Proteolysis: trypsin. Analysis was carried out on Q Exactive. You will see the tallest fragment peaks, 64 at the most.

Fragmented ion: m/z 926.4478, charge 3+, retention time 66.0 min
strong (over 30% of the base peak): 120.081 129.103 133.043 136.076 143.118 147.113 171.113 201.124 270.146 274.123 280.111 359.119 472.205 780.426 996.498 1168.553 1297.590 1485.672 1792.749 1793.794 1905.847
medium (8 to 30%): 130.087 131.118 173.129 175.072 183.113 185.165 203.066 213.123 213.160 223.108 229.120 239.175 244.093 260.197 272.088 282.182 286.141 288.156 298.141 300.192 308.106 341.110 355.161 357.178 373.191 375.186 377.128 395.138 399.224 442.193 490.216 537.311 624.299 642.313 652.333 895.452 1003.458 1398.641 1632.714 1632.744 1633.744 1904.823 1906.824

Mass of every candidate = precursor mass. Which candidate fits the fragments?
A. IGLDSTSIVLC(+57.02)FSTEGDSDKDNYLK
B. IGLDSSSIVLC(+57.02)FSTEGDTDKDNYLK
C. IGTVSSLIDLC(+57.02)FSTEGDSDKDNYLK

B, peptide IGLDSSSIVLC(+57.02)FSTEGDTDKDNYLK.

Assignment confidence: very strong
Ions assigned: 120.081: imm F, 129.103: y1-18, 130.087: y1-17, 133.043: imm C(cam), 136.076: imm Y, 143.118: a2, 147.113: y1, 171.113: b2, 173.129: int SI-28, 175.072: int SS, 183.113: int SI-18, 185.165: int IV-28, 201.124: int SI, 203.066: int DS, 213.160: int IV, 229.120: int LD, 260.197: y2, 270.146: int SSI-18, 274.123: int LC(+57.02), 280.111: int C(+57.02)F-28, 282.182: int SIV-18, 286.141: int GLD, 288.156: int SSI, 300.192: int SIV, 308.106: int C(+57.02)F, 373.191: int VLC(+57.02), 375.186: int SSSI, 377.128: int DSSS, 395.138: int C(+57.02)FS, 399.224: b4, 642.313: b7-18, 652.333: y5, 780.426: y6, 895.452: y7, 996.498: y8, 1168.553: y10, 1297.590: y11, 1398.641: y12, 1485.672: y13, 1632.744: y14, 1905.847: y16